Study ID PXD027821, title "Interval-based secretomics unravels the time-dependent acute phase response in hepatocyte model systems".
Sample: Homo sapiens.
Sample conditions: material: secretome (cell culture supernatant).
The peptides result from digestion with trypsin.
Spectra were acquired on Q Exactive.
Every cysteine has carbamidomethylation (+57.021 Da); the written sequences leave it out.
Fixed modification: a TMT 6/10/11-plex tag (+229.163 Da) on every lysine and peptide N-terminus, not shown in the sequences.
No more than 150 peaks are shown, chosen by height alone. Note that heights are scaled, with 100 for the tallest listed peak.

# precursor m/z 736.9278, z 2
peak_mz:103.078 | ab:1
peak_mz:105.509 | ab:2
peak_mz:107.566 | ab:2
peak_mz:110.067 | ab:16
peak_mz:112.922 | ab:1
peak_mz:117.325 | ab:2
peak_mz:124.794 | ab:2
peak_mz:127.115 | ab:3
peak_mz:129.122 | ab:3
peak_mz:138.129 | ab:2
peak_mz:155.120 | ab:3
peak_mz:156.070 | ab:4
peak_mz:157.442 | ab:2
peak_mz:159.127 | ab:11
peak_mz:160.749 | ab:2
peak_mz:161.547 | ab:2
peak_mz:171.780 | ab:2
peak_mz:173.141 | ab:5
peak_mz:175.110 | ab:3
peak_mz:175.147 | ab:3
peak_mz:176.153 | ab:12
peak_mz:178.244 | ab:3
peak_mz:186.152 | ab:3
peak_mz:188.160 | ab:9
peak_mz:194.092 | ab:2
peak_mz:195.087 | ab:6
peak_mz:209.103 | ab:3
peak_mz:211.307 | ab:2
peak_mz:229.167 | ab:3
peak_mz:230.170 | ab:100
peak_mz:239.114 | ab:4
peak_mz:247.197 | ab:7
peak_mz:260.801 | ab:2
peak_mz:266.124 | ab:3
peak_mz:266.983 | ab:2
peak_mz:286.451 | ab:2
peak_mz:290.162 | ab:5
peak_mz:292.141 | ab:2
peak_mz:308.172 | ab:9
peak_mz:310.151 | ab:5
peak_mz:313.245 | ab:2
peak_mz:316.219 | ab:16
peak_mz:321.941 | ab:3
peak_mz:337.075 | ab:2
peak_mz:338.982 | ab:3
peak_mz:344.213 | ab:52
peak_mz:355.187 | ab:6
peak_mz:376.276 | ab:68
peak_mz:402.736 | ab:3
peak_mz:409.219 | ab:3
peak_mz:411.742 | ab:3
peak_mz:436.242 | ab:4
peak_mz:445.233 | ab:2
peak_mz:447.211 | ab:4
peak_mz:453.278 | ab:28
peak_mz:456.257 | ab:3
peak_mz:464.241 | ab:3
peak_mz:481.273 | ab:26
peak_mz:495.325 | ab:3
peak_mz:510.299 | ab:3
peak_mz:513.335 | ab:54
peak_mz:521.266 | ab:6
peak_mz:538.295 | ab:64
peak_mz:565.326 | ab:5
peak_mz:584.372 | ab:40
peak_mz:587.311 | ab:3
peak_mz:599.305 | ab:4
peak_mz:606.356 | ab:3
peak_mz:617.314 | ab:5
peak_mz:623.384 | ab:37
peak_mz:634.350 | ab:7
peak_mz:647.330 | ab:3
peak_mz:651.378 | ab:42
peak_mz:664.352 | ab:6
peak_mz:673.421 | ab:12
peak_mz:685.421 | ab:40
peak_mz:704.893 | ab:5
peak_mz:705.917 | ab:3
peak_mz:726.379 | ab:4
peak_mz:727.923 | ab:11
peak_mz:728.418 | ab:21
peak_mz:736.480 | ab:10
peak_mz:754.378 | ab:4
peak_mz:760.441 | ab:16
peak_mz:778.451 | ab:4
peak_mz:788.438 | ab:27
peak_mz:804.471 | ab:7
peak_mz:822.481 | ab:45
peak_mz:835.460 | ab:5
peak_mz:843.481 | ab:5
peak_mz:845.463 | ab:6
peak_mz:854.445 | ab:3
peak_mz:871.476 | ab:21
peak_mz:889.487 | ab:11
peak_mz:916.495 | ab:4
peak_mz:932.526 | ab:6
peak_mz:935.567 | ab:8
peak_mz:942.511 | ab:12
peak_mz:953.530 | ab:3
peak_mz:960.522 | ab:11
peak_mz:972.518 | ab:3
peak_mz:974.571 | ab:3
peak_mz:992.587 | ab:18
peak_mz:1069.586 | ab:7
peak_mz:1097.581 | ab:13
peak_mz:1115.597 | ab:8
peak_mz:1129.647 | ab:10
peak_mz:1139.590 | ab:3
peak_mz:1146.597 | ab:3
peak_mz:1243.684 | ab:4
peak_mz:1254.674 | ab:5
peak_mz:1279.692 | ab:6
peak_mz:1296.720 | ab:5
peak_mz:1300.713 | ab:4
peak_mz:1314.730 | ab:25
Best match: NHGIHTAHK
P(correct): 99%
Modifications: only the fixed ones; From protein: Isoform 2 of Low molecular weight phosphotyrosine protein phosphatase (ACP1, P24666-2); Order not fixed by the main ion series: none
Labelled peaks: 195.087 = HG internal, 209.103 = AH internal, 230.170 = cleaved tag, 239.114 = HT internal, 292.141 = HTA-H2O internal, 308.172 = HGI internal, 310.151 = HTA internal, 316.219 = a1, 344.213 = b1, 376.276 = y1, 402.736 = y5-H2O++, 409.219 = GIHT internal, 411.742 = y5++, 436.242 = b6-H2O++, 445.233 = HGIH internal, 447.211 = HTAH internal, 453.278 = a2, 481.273 = b2, 495.325 = y2-H2O, 510.299 = a3, 513.335 = y2, 521.266 = b3-NH3, 538.295 = b3, 565.326 = y8++, 584.372 = y3, 623.384 = a4, 634.350 = b4-NH3, 651.378 = b4, 685.421 = y4, 727.923 = precursor-H2O++, 728.418 = precursor-NH3++, 760.441 = a5, 788.438 = b5, 804.471 = y5-H2O, 822.481 = y5, 871.476 = b6-H2O, 889.487 = b6, 932.526 = a7, 935.567 = y6, 942.511 = b7-H2O, 960.522 = b7, 974.571 = y7-H2O, 992.587 = y7, 1069.586 = a8, 1097.581 = b8, 1129.647 = y8